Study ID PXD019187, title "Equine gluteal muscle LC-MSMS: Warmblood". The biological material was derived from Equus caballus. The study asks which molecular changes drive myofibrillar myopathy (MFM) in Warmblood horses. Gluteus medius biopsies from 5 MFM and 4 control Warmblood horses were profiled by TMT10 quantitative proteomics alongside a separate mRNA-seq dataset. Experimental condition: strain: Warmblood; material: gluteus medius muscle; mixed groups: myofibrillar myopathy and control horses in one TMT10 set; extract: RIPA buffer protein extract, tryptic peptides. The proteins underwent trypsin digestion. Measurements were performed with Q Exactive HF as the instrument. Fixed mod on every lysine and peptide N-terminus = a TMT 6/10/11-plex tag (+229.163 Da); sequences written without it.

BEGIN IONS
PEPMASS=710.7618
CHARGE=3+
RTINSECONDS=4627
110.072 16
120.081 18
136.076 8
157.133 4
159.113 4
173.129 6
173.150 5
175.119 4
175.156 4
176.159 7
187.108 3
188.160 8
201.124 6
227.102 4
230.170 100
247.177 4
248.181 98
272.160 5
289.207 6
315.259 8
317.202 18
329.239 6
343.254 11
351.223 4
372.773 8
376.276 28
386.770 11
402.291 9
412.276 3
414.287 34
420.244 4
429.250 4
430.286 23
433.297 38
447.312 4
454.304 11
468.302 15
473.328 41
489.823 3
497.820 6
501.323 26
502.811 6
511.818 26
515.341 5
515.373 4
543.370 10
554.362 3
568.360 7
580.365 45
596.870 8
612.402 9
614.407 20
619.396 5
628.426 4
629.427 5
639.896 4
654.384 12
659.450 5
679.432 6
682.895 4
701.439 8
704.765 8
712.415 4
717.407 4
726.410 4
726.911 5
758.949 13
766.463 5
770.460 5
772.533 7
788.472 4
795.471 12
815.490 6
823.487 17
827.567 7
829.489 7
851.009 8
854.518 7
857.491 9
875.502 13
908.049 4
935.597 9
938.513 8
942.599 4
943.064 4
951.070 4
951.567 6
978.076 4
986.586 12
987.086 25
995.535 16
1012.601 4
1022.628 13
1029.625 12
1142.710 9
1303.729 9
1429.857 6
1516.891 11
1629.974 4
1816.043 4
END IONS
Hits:
* SLAISSSLLSDVVRPK - high, 99%
Mods: only the fixed ones | Molecular formula: C89[13C]8H170N22[15N]2O28 | Mass error: -8.9 ppm | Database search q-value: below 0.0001 | Protein match: Muscular LMNA interacting protein (MLIP, F7DV91) | Residues: 163-178 | Neutral mass: 2129.264 Da | Residues whose order the peaks leave open: none
Marked peaks:
230.170	tag ion
272.160	int AIS
289.207	a1
317.202	b1
376.276	y1
402.291	a2
412.276	b2-H2O
414.287	y5++
430.286	b2
473.328	y2
501.323	b3
612.402	y3-NH3
614.407	b4
619.396	y9-H2O++
629.427	y3
701.439	b5
704.765	precursor-H2O+++
758.949	y12++
770.460	b6-H2O
788.472	b6
815.490	y13++
827.567	y5
829.489	b14++
851.009	y14++
857.491	b7-H2O
875.502	b7
942.599	y6
1012.601	y7-NH3
1029.625	y7
1142.710	y8
1303.729	b11
1429.857	y11
1516.891	y12
1629.974	y13